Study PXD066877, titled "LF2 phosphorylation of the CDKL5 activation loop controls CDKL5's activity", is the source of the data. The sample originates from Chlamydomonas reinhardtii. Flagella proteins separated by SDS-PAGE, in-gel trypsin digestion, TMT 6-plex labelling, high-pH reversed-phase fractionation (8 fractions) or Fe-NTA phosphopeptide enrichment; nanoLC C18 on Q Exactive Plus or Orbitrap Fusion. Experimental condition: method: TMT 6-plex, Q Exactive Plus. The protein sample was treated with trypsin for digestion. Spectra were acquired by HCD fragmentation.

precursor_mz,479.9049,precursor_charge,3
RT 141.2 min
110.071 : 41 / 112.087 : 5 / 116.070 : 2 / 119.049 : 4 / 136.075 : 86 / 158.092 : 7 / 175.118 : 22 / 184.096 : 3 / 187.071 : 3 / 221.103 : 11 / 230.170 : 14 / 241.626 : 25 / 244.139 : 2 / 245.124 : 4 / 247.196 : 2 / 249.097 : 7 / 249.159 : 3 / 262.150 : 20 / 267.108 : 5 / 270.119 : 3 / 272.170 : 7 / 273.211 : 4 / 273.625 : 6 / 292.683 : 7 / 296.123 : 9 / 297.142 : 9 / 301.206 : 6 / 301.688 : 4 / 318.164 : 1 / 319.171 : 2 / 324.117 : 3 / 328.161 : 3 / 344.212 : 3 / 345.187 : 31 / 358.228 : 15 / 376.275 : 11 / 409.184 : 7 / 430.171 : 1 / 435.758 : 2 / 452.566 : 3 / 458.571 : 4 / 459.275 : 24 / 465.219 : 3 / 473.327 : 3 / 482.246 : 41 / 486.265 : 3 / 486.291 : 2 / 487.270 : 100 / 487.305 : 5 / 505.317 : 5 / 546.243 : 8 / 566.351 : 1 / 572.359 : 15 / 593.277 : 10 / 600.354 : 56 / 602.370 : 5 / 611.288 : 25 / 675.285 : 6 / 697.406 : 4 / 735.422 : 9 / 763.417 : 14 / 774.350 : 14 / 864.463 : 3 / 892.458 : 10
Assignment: (+229.16)-AGELYEHM(+15.99)SR
Chance of being right: 0.99
Alternatives: n/a
Modified residues: a TMT 6/10/11-plex tag on the N-terminus and oxidation on M8; Monoisotopic mass: 1436.6921 Da; Share of listed intensity explained: 83%; Backbone bonds with an ion: 9 of 9; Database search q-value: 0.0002; Taxon: Chlamydomonas reinhardtii; Measured neutral mass: 1436.693 Da; Order taken from the database: none
Explained peaks: y1 = 175.118, y2 = 262.150, y3 = 409.184, y4 = 546.243, y4^2 = 273.625, y5 = 675.285, b1 = 301.206, b2 = 358.228, b3 = 487.270, b4 = 600.354, b5 = 763.417, b6 = 892.458, y1-17 = 158.092, y2-18 = 244.139, y2-17 = 245.124, y3-64 = 345.187, y4-64 = 482.246, y4-64^2 = 241.626, y5-64 = 611.288, y6-64 = 774.350, a1 = 273.211, a3 = 459.275, a4 = 572.359, a5 = 735.422, a6 = 864.463, precursor-64^3 = 458.571, GE internal = 187.071, EH-18 internal = 249.097, EH internal = 267.108, YEH internal = 430.171, immonium H = 110.071, immonium R-17 = 112.087, immonium Y = 136.075, cleaved tag = 230.170